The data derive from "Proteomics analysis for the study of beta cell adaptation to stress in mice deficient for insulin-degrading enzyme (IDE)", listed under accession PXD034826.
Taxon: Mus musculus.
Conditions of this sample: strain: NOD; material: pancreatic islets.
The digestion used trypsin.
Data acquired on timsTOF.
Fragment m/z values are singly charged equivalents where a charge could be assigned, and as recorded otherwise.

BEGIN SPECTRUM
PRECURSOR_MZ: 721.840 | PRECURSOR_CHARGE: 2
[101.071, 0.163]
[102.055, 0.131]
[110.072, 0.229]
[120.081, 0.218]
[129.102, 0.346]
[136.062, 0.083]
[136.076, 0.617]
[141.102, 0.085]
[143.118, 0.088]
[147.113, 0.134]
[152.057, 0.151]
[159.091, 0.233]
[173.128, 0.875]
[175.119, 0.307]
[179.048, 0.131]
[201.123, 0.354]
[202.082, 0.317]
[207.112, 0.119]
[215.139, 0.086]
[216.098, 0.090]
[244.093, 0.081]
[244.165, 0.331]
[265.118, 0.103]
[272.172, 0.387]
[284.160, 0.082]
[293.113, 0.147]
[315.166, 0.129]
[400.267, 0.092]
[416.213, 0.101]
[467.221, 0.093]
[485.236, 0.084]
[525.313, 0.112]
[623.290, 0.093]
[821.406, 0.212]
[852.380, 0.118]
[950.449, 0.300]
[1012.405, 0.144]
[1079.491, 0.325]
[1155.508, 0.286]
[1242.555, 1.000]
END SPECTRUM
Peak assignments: E immonium (102.055), F immonium (120.081), Y immonium (136.076), a2 (173.128), y1 (175.119), b2 (201.123), internal-EN-CO (216.098), internal-EN (244.093), internal-YE-CO (265.118), y2 (272.172), internal-YE (293.113), y3 (400.267), y6 (821.406), y7 (950.449), y8 (1079.491), y9 (1242.555)
First choice: SIYEENC(cam)FKPR, very high, 99%
Mods: carbamidomethylation on C7 | Bond coverage: 7 of 10 | Protein match: ERO1-like protein beta (Ero1b, Q8R2E9) | Taxon: Mus musculus | Residues the ladder does not order: S1-I2, N6-F8